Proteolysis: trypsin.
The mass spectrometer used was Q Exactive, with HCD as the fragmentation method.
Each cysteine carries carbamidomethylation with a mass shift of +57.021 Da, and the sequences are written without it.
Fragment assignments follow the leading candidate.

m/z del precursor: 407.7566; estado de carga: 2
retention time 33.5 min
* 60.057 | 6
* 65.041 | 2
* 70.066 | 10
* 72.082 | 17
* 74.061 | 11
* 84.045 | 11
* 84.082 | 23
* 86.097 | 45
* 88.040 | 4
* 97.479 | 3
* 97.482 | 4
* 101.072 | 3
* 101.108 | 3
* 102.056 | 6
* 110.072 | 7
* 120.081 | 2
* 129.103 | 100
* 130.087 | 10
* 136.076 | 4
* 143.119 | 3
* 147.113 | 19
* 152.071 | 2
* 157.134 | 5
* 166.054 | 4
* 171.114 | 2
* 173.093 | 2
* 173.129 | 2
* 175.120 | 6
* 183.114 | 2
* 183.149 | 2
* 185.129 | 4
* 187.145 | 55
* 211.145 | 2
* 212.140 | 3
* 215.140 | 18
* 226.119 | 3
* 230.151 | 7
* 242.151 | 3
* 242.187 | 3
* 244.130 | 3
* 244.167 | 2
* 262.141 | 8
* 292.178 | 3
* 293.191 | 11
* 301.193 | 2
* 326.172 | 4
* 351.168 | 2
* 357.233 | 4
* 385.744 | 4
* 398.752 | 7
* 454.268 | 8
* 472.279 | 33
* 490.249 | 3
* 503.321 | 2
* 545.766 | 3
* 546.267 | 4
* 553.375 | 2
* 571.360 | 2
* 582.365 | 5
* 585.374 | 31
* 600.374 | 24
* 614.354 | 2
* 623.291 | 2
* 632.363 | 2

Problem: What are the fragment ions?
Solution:
- y1, 147.113
- y2, 262.141
- y4, 472.279
- y5, 600.374
- y6++, 357.233
- b2, 215.140
- b5, 553.375
- y1-H2O, 129.103
- y1-NH3, 130.087
- y2-H2O, 244.130
- y4-H2O, 454.268
- y5-H2O, 582.365
- y5-NH3++, 292.178
- a1, 74.061
- a2, 187.145
- parent-H2O++, 398.752
- int(PL-CO), 183.149
- int(PL), 211.145
- int(IK), 242.187
- int(PLD), 326.172
- imm(P), 70.066
- imm(K-NH3), 84.082
- imm(L/I), 86.097
- imm(D), 88.040
- imm(K), 101.108

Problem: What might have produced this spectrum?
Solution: TIKPLDK
Confidence: 98%

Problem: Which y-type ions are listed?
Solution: y1, y2, y4, y5 and y6.